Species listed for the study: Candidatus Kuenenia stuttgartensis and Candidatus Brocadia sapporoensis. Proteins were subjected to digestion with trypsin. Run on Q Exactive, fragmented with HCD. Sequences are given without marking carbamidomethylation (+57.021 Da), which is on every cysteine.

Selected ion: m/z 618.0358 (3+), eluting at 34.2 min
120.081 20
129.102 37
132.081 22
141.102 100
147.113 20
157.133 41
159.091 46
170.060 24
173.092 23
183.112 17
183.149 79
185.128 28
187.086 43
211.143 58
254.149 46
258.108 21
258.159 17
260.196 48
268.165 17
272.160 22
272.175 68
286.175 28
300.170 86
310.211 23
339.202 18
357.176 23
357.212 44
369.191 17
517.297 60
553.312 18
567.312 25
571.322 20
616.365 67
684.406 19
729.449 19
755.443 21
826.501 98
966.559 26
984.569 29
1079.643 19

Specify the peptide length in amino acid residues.
The peptide has 18 residues.

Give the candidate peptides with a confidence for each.
LWVTAIAIGTPIVGAEIK [very high, 99%]

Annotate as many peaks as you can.
129.10 (y1-H2O), 147.11 (y1), 157.13 (internal AI-CO), 159.09 (imm. W), 173.09 (internal TA), 183.15 (internal PI-CO), 185.13 (internal AI), 211.14 (internal PI), 254.15 (internal VTA-H2O), 258.11 (internal GAE), 260.20 (y2), 268.17 (internal TAI-H2O), 272.16 (internal VTA), 272.18 (a2), 286.18 (internal TAI), 300.17 (b2), 310.21 (internal PIV), 357.18 (internal VGAE), 357.21 (internal TAIA), 517.30 (y5), 553.31 (b5-H2O), 567.31 (internal PIVGAE), 571.32 (b5), 616.37 (y6), 684.41 (b6), 729.45 (y7), 755.44 (b7), 826.50 (y8), 966.56 (y10-H2O), 984.57 (y10), 1079.64 (y11-H2O)

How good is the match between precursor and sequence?
The error is -0.8 ppm, given a calculated m/z of 618.0363.

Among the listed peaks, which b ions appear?
b2, b5, b6 and b7.

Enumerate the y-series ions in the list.
y1, y2, y5, y6, y7, y8 and y10.

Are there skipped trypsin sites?
Zero missed sites.